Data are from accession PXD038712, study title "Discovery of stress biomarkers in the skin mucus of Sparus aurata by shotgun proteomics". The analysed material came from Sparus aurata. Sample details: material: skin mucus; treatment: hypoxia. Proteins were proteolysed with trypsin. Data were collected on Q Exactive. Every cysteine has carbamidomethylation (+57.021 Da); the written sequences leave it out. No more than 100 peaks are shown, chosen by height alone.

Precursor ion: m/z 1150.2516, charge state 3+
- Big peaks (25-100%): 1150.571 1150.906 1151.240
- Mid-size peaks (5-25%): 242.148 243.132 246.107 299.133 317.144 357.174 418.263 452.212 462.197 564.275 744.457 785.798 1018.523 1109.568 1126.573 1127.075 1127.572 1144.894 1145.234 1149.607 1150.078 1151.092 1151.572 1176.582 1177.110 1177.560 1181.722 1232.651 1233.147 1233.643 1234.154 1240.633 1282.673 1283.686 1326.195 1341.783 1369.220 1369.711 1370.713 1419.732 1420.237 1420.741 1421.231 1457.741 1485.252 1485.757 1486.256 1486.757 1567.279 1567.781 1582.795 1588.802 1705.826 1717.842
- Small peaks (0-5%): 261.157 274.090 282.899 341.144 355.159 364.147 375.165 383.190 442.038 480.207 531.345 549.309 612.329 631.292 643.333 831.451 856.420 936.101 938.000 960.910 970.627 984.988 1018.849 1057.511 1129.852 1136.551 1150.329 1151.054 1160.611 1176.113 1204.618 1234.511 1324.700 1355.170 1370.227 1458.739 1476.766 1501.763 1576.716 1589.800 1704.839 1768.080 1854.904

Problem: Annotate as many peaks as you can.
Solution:
m/z 246.107: b3
m/z 299.133: b4-18
m/z 317.144: b4
m/z 418.263: y4
m/z 452.212: a5
m/z 462.197: b5-18
m/z 480.207: b5
m/z 531.345: y5
m/z 744.457: y7
m/z 970.627: y9
m/z 984.988: y17^2+
m/z 1126.573: y20^2+
m/z 1127.075: y20^2+ iso1
m/z 1127.572: y20^2+ iso2
m/z 1176.113: y21^2+
m/z 1181.722: y11
m/z 1232.651: y22^2+
m/z 1233.147: y22^2+ iso1
m/z 1233.643: y22^2+ iso2
m/z 1234.154: y22^2+ iso3
m/z 1324.700: y12-17
m/z 1369.220: y25^2+
m/z 1369.711: y25^2+ iso1
m/z 1419.732: y26^2+
m/z 1420.237: y26^2+ iso1
m/z 1420.741: y26^2+ iso2
m/z 1421.231: y26^2+ iso3
m/z 1476.766: y27-17^2+
m/z 1485.252: y27^2+
m/z 1485.757: y27^2+ iso1
m/z 1486.256: y27^2+ iso2
m/z 1486.757: y27^2+ iso3
m/z 1501.763: y13
m/z 1588.802: y14
m/z 1589.800: y14 iso1
m/z 1717.842: y15
m/z 1854.904: y16

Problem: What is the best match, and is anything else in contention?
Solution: SSAAYMTSSVLVGLLNHESCCPNLINVLSLAK [very strong]

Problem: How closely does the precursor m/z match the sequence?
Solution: The expected m/z is 1150.2473, making the error +3.7 ppm.